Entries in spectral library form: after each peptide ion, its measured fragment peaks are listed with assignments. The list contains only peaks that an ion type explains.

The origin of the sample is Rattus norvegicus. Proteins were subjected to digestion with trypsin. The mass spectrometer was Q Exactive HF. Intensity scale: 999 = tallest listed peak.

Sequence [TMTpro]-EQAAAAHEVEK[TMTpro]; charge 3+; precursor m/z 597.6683
* 110.071	999 <imm. H>
* 181.108	37 <int. AH-CO>
* 209.103	49 <int. AH>
* 239.114	42 <int. HE-CO>
* 249.098	24 <int. HE-H2O>
* 267.109	121 <int. HE>
* 305.214	58 <whole tag>
* 338.146	47 <int. AHE>
* 348.167	28 <int. HEV-H2O>
* 366.177	21 <int. HEV>
* 434.257	95 <b(1)>
* 451.320	245 <y(1)>
* 473.270	60 <y(5)^2>
* 492.265	85 <b(7)^2>
* 562.315	181 <b(2)>
* 562.352	52 <y(2)-H2O>
* 580.362	413 <y(2)>
* 605.358	29 <a(3)>
* 633.352	425 <b(3)>
* 676.395	35 <a(4)>
* 679.431	586 <y(3)>
* 704.390	571 <b(4)>
* 747.432	47 <a(5)>
* 775.427	775 <b(5)>
* 790.462	96 <y(4)-H2O>
* 808.474	471 <y(4)>
* 846.463	459 <b(6)>
* 945.532	60 <y(5)>
* 1084.570	78 <a(8)>
* 1087.606	60 <y(7)>
* 1112.565	460 <b(8)>
Confidence: 99%